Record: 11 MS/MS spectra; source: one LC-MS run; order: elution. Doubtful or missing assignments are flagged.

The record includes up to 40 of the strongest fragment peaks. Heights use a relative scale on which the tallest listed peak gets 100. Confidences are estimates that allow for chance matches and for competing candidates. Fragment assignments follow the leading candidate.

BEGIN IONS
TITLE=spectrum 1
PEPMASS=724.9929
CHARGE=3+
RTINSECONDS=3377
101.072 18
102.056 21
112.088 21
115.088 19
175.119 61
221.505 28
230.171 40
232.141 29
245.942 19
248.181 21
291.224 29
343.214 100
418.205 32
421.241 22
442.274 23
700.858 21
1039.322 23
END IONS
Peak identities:
175.12 → y1 +R
232.14 → y2 +G
418.21 → y4 +GE
343.21 → b4²⁺
421.24 → b6-H3PO4²⁺
101.07 → Q immonium
102.06 → E immonium
112.09 → R-NH3 immonium
230.17 → tag ion
ID: [TMT6plex]-RIADSS[Phospho]VQTDDEEGEGR
Reliability: low, 55%
Alternatives: [TMT6plex]-RIADS[Phospho]SVQTDDEEGEGR, very low, 30%; [TMT6plex]-RIADSSVQT[Phospho]DDEEGEGR, very low, 5%
Taxon: Mus musculus

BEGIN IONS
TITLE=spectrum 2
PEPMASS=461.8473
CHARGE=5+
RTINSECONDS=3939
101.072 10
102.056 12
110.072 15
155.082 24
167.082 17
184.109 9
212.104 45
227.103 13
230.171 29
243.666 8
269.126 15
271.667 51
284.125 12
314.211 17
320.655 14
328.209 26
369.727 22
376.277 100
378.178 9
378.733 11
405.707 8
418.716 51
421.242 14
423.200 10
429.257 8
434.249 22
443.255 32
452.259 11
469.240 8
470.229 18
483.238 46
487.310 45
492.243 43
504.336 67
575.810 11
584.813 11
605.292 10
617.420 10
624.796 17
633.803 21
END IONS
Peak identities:
376.28 → y1 +K[TMT6plex]
504.34 → y2 +Q
617.42 → y3 +I
320.66 → b3²⁺ +[TMT6plex]-RSS[Phospho]
492.24 → b6²⁺ +ITE
605.29 → b8²⁺ +PE
633.80 → b9²⁺ +G
487.31 → y2-NH3
271.67 → b3-H3PO4²⁺
328.21 → b4-H3PO4²⁺
378.73 → b5-H3PO4²⁺
418.72 → b5-H2O²⁺
443.26 → b6-H3PO4²⁺
483.24 → b6-H2O²⁺
584.81 → b9-H3PO4²⁺
624.80 → b9-H2O²⁺
155.08 → GP internal
184.11 → PN-CO internal
212.10 → PN internal
227.10 → EP internal
269.13 → GPN internal
284.13 → PEG internal
423.20 → PGGPN internal
101.07 → Q immonium
102.06 → E immonium
230.17 → tag ion
ID: [TMT6plex]-RSS[Phospho]ITEPEGPGGPNIQK[TMT6plex]
Reliability: moderate, 65%
Alternatives: [TMT6plex]-RS[Phospho]SITEPEGPGGPNIQK[TMT6plex], very low, 30%
Taxon: Mus musculus

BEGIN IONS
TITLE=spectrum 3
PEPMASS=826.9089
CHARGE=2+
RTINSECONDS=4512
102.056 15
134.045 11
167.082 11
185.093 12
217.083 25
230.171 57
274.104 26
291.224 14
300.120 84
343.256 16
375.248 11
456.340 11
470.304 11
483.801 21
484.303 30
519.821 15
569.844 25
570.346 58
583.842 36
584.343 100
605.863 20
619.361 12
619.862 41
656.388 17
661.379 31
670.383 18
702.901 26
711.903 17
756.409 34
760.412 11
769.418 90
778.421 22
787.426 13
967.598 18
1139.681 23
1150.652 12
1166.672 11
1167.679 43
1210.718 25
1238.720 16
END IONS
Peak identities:
134.05 → y1 +D
343.26 → b1 +[TMT6plex]-L
456.34 → b2 +I
483.80 → b7²⁺
1166.67 → b9 +AE
583.84 → b9²⁺
619.36 → b10²⁺ +A
217.08 → y2-H3PO4
102.06 → E immonium
230.17 → tag ion
ID: [TMT6plex]-LIRGPAEAEATT[Phospho]D
Reliability: moderate, 80%
Alternatives: [TMT6plex]-LIRGPAEAEAT[Phospho]TD, very low, 15%
Taxon: Mus musculus

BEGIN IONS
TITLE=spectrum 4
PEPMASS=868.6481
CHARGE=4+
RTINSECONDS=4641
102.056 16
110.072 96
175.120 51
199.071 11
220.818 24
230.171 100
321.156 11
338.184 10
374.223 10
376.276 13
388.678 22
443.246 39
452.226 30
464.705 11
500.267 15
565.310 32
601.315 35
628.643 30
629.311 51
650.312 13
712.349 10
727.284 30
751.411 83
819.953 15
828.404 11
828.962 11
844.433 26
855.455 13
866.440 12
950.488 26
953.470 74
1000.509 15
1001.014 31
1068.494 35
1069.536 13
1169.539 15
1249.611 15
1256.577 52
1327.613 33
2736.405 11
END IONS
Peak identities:
175.12 → y1 +R
338.18 → y2 +Y
452.23 → y3 +N
565.31 → y4 +L
751.41 → y6 +SV
866.44 → y7 +D
953.47 → y8 +S
1068.49 → y9 +D
1169.54 → y10 +T
1256.58 → y11 +S
1327.61 → y12 +A
1000.51 → y16²⁺
374.22 → b2 +[TMT6plex]-SG
727.28 → b5 +S[Phospho]GE
321.16 → y2-NH3
443.25 → b3-H3PO4
500.27 → b4-H3PO4
629.31 → b5-H3PO4
102.06 → E immonium
110.07 → H immonium
230.17 → tag ion
1001.01 → y16²⁺+i
ID: [TMT6plex]-SGS[Phospho]GEM[Oxidation]TSEGSHTK[TMT6plex]DVASTDSDSVLNYR
Reliability: high, 95%
Theoretical neutral mass: 3470.5550 Da | Precursor error: +2.4 ppm | Share of listed intensity explained: 73% | Backbone bonds with an ion: 14 of 27 | Taxon: Mus musculus

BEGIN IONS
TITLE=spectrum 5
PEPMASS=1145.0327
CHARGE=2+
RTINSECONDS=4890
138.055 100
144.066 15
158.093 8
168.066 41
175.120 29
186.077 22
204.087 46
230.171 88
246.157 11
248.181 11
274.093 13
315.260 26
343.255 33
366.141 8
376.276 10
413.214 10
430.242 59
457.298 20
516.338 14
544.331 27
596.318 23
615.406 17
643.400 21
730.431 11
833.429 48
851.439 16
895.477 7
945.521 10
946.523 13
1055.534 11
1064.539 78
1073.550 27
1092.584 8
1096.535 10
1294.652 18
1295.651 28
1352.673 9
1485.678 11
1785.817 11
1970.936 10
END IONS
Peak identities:
175.12 → y1 +R
246.16 → y2 +A
430.24 → y4 +PS
343.26 → b1 +[TMT6plex]-I
457.30 → b2 +N
544.33 → b3 +S
643.40 → b4 +V
730.43 → b5 +S
945.52 → b7 +SQ
1092.58 → b8 +F
1294.65 → b10 +SD
158.09 → y1-NH3
413.21 → y4-NH3
596.32 → y6-H3PO4
315.26 → a1
516.34 → a3
615.41 → a4
230.17 → tag ion
1295.65 → b10+i
ID: [TMT6plex]-INSVSSQFSDGPM[Oxidation]PS[Phospho]PSAR
Reliability: very high, 99%
Theoretical neutral mass: 2288.0347 Da | Precursor error: +7.0 ppm | Share of listed intensity explained: 47% | Backbone bonds with an ion: 11 of 18 | Taxon: Mus musculus

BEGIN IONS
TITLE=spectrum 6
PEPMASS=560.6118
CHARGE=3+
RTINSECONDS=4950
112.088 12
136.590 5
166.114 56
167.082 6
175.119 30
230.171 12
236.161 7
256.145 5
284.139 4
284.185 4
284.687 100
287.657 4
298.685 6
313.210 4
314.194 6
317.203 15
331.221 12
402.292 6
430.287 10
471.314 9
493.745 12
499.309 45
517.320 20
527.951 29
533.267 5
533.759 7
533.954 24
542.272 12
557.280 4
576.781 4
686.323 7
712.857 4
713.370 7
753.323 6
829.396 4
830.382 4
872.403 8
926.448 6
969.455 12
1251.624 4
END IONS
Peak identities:
175.12 → y1 +R
331.22 → y2 +R
166.11 → y2²⁺
287.66 → y4²⁺ +QD
493.75 → y7²⁺ +PWE
542.27 → y8²⁺ +P
317.20 → b1 +[TMT6plex]-S
430.29 → b2 +L
313.21 → y2-H2O
314.19 → y2-NH3
557.28 → y4-NH3
686.32 → y5-NH3
872.40 → y6-NH3
969.46 → y7-NH3
533.27 → y8-H2O²⁺
533.76 → y8-NH3²⁺
576.78 → y9-H3PO4²⁺
499.31 → b3-H3PO4
1251.62 → b9-H3PO4
402.29 → a2
527.95 → p-H3PO4³⁺
256.15 → PW-CO internal
284.14 → PW internal
753.32 → PPWEQD internal
112.09 → R-NH3 immonium
230.17 → tag ion
ID: [TMT6plex]-SLS[Phospho]PPWEQDRR
Reliability: very high, 99%
Theoretical neutral mass: 1678.8031 Da | Precursor error: +6.2 ppm | Share of listed intensity explained: 62% | Backbone bonds with an ion: 7 of 10 | Taxon: Mus musculus

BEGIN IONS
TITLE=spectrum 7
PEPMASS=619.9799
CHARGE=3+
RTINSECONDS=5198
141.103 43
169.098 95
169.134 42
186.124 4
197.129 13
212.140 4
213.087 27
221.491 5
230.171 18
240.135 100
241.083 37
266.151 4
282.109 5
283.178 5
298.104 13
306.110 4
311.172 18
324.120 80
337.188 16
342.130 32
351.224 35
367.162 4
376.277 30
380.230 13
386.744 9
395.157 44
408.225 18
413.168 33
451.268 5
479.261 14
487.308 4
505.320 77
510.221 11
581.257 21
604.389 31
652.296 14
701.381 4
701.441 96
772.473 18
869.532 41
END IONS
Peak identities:
376.28 → y1 +K[TMT6plex]
505.32 → y2 +E
604.39 → y3 +V
701.44 → y4 +P
351.22 → y4²⁺
772.47 → y5 +A
386.74 → y5²⁺
869.53 → y6 +P
487.31 → y2-H2O
241.08 → b2-H3PO4
342.13 → b3-H3PO4
413.17 → b4-H3PO4
510.22 → b5-H3PO4
581.26 → b6-H3PO4
652.30 → b7-H3PO4
141.10 → AP-CO internal
169.10 → AP internal
169.13 → PV-CO internal
197.13 → PV internal
240.14 → APA internal
266.15 → PAP internal
311.17 → APAA internal
337.19 → PAAP internal
408.23 → PAAPA internal
479.26 → PAAPAA internal
230.17 → tag ion
ID: [Acetyl]-S[Phospho]ETAPAAPAAPAPVEK[TMT6plex]
Reliability: moderate, 70%
Alternatives: [Acetyl]-SET[Phospho]APAAPAAPAPVEK[TMT6plex], very low, 30%
Taxon: Mus musculus

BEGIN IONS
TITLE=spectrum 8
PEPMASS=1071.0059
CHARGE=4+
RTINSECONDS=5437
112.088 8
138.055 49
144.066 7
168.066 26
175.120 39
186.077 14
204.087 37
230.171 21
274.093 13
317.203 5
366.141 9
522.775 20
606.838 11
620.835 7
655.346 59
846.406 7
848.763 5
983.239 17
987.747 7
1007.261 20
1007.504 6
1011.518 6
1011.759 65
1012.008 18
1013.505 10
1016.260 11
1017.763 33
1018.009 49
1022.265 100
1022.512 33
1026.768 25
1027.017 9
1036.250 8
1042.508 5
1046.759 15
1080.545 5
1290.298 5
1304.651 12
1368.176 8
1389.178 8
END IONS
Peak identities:
175.12 → y1 +R
846.41 → y6
317.20 → b1 +[TMT6plex]-S
522.78 → b11²⁺
620.84 → b13²⁺ +PV
655.35 → b14-H3PO4²⁺
112.09 → R-NH3 immonium
230.17 → tag ion
ID: [TMT6plex]-SGGGSGGGAARPVS[Phospho]PS[Phospho]PSVLSEGRNEPELQLDEEQERR
Reliability: very low, 30%
Alternatives: [TMT6plex]-SGGGSGGGAARPVS[Phospho]PSPSVLS[Phospho]EGRNEPELQLDEEQERR, very low, 10%; [TMT6plex]-SGGGSGGGAARPVS[Phospho]PSPS[Phospho]VLSEGRNEPELQLDEEQERR, very low, 10%

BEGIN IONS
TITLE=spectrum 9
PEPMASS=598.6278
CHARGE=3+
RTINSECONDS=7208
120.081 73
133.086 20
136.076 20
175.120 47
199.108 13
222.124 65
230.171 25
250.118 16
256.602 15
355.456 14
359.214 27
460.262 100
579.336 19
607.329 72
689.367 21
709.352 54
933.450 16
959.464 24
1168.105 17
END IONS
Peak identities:
175.12 → y1 +R
709.35 → y5
359.21 → b1 +[TMT6plex]-E
460.26 → b2 +T
607.33 → b3 +F
579.34 → a3
120.08 → F immonium
136.08 → Y immonium
230.17 → tag ion
ID: [TMT6plex]-ETFLTS[Phospho]PEELYR
Reliability: moderate, 65%
Alternatives: [TMT6plex]-ETFLT[Phospho]SPEELYR, very low, 25%
Taxon: Mus musculus

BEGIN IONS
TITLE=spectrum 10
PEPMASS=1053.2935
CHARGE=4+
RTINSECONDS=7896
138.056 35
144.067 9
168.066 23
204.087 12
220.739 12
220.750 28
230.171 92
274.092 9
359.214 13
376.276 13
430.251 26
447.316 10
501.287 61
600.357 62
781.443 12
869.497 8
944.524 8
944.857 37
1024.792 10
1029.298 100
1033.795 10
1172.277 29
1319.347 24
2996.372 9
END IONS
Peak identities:
376.28 → y1 +K[TMT6plex]
447.32 → y2 +A
781.44 → y10²⁺
944.52 → y19³⁺
359.21 → b1 +[TMT6plex]-E
430.25 → b2 +A
501.29 → b3 +A
600.36 → b4 +V
230.17 → tag ion
ID: [TMT6plex]-EAAVPEEEGGT[Phospho]PEK[TMT6plex]EISIEDAK[TMT6plex]LEGEEEAK[TMT6plex]
Reliability: moderate, 65%
Alternatives: [TMT6plex]-EAAVPEEEGGTPEK[TMT6plex]EIS[Phospho]IEDAK[TMT6plex]LEGEEEAK[TMT6plex], very low, 20%
Taxon: Mus musculus

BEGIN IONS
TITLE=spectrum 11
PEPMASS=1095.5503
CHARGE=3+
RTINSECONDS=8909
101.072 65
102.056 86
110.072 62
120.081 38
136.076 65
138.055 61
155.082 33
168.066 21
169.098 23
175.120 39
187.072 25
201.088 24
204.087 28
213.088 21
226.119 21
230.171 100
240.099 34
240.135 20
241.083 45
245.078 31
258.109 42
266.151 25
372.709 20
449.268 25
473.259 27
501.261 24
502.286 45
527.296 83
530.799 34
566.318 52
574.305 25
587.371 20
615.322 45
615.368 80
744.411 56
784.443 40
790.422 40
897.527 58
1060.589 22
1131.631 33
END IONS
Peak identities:
175.12 → y1 +R
527.30 → y5
473.26 → b2 +[TMT6plex]-QD
574.31 → b3 +T
784.44 → b5 +PL
897.53 → b6 +L
1060.59 → b7 +Y
1131.63 → b8 +A
790.42 → y8-H3PO4
266.15 → PPA internal
101.07 → Q immonium
102.06 → E immonium
110.07 → H immonium
136.08 → Y immonium
230.17 → tag ion
ID: [TMT6plex]-QDTPLLYALAAEAEATAHTAEPPS[Phospho]PPASR
Reliability: high, 90%
Theoretical neutral mass: 3283.5965 Da | Precursor error: +9.9 ppm | Share of listed intensity explained: 47% | Backbone bonds with an ion: 8 of 28 | Taxon: Mus musculus

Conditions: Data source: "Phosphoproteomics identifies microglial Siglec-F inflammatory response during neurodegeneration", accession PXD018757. Sample organism: Mus musculus. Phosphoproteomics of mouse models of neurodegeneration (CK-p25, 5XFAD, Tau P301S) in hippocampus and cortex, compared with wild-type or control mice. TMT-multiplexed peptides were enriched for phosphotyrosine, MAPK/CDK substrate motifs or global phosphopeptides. Experimental condition: method: TMT labelled, phosphopeptide enrichment, LC-MS/MS. Proteolytic enzyme: trypsin. Fragmentation used: HCD.